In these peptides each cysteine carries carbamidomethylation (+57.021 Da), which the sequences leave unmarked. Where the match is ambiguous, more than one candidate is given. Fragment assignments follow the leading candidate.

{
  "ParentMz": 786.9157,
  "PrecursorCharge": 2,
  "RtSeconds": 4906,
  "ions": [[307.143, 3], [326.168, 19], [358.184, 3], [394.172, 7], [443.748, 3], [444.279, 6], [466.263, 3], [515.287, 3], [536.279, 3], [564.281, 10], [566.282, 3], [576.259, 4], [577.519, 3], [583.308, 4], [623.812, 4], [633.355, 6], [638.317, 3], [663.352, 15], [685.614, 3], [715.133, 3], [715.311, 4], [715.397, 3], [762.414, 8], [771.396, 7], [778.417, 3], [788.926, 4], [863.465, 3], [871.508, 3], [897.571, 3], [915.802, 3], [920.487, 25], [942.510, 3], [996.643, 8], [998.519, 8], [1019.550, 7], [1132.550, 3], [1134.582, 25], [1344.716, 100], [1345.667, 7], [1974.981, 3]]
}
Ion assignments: 307.143 y2, 394.172 y3, 564.281 y5, 663.352 y6, 762.414 y7, 863.465 y8, 920.487 y9, 1019.550 y10, 1134.582 y11, 1344.716 y13, 326.168 b3, 536.279 b5-H2O, 778.417 prec-NH3++, 583.308 internal PLDVGT
First choice: DLPLDVGTVVGLSCK
Estimated confidence: 0.99
Mods: only the fixed ones; Formula: C68H117N17O23S; Bond coverage: 11 of 14; Measured neutral mass: 1571.817 Da; Order not shown by the fragments: D1-L2, G11-L12, C14-K15

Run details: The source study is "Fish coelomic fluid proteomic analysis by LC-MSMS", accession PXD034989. Cleaved with trypsin. The instrument was timsTOF Pro.